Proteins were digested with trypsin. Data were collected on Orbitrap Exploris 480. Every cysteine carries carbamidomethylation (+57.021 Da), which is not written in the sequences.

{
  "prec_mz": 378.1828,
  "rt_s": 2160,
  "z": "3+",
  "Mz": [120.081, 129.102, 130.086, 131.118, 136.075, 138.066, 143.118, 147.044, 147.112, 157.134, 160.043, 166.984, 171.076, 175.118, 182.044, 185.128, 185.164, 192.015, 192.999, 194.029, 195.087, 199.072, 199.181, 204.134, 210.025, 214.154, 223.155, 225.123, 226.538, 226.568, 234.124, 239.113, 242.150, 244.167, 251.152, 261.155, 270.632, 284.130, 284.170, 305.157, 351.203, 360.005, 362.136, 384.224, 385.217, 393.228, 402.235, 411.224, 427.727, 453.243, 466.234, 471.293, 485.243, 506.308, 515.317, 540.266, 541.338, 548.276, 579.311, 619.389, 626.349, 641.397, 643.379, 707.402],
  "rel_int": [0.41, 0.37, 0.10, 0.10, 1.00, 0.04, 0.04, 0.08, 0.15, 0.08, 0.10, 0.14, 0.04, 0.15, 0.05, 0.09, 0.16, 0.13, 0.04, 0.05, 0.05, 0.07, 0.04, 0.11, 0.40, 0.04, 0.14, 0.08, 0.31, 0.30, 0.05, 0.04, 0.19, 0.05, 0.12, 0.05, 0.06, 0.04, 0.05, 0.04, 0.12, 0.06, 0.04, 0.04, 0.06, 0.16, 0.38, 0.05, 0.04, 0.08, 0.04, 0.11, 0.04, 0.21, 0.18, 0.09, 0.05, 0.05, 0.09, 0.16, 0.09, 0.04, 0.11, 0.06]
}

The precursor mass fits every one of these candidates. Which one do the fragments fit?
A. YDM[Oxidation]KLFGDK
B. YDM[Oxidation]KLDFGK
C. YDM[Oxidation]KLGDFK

YDM[Oxidation]KLDFGK, choice B.

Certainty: very strong
Fragment assignments: 120.08 is immonium F, 129.10 is y1-H2O, 130.09 is y1-NH3, 136.08 is immonium Y, 147.11 is y1, 204.13 is y2, 351.20 is y3, 362.14 is b3-CH4SO, 427.73 is y7²⁺, 453.24 is y8-CH4SO²⁺, 466.23 is y4, 485.24 is y8²⁺, 579.31 is y5, 707.40 is y6